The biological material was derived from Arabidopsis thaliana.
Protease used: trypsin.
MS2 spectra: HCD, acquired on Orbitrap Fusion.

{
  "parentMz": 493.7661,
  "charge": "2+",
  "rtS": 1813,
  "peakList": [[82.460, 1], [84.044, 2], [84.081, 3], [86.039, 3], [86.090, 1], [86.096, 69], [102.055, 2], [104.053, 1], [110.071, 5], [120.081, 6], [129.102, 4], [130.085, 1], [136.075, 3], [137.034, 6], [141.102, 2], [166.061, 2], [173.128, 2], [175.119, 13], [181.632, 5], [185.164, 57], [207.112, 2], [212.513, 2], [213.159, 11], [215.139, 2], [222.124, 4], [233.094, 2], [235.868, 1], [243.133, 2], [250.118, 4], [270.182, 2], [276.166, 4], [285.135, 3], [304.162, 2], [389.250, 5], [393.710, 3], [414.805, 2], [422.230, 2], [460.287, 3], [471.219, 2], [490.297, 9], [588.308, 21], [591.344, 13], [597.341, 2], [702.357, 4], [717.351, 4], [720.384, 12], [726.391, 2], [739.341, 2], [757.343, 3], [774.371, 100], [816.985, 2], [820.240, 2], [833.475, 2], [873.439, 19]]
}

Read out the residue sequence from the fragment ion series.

Since the precursor at m/z 493.7661 has charge 2+, its neutral mass is 985.518 Da.

y series from the C-terminal end, starting value H2O + H+ (19.018):
y1 175.119: +156.101 = R
y2 304.162: +129.043 = E
y(n) 588.308: +284.146 = maybe F + H, or Q + R; order not shown
y(n) 717.351: +129.043 = E
y(n) 774.371: +57.020 = G
y(n) 873.439: +99.068 = V
Subtracting the last y ion from MH+: 113.09 = L/I

For the b series, read from the N-terminus and start from a proton (1.007):
b2 213.159: +212.152 = maybe L/I + V; order not shown
b3 270.182: +57.023 = G

Putting the steps together: LVGE(284.146 Da)ER. This is not a full sequence. L stands for leucine or isoleucine, which have the same mass.

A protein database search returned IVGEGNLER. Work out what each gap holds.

284.146 Da is GNL, whose residues add up to 284.148.
Peptide mass: 985.519 Da (calculated).

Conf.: high
Fragment ions: imm(E-H2O) at 84.044 | imm(L/I) at 86.096 | imm(E) at 102.055 | y(1) at 175.119 | a(2) at 185.164 | b(2) at 213.159 | int LE-CO at 215.139 | int LE at 243.133 | b(3) at 270.182 | y(2) at 304.162 | y(5) at 588.308 | y(6) at 717.351 | y(7)-NH3 at 757.343 | y(7) at 774.371 | y(8) at 873.439